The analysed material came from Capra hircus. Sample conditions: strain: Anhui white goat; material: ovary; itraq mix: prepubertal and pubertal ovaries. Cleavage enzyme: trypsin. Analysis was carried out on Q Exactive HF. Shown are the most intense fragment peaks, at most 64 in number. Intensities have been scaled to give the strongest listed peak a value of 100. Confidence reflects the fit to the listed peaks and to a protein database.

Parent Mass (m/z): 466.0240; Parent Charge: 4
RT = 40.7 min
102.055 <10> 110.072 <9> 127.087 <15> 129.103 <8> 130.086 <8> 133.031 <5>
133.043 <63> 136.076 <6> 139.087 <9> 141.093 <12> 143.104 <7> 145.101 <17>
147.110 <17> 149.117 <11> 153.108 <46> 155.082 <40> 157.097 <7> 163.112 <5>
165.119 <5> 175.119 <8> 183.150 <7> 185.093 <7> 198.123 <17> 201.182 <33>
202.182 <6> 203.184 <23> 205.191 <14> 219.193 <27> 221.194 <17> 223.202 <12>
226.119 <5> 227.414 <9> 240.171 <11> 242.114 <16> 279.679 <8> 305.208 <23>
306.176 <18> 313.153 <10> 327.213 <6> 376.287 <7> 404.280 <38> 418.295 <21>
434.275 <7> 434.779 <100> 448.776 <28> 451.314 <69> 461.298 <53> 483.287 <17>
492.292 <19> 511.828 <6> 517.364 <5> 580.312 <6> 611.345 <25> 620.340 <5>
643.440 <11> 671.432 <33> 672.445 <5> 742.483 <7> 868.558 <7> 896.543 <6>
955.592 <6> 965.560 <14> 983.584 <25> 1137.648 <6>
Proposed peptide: (itraq8)-VGPLAT(-h2o)ASPGLC(cam)K(itraq8)
ID confidence: 0.75
Also possible: (itraq8)-VGPLATAS(-h2o)PGLC(cam)K(itraq8), 0.10
Localization is not certain.
Protein: Inositol-3-phosphate synthase 1 (ISYNA1, A0A452FRH9) | Protein positions: 516-528 | Species: Capra hircus | Precursor neutral mass: 1860.067 Da
Marked peaks, taking the likeliest candidate: y1 = 451.314, imm. C(cam) = 133.043, b2 = 461.298, b1 = 404.280, b4 = 671.432, y2 = 611.345, b8 = 983.584, intact tag = 305.208, y2 2+ = 306.176, b8-H2O = 965.560, a4 = 643.440, a1 = 376.287, b7 = 896.543, b10 = 1137.648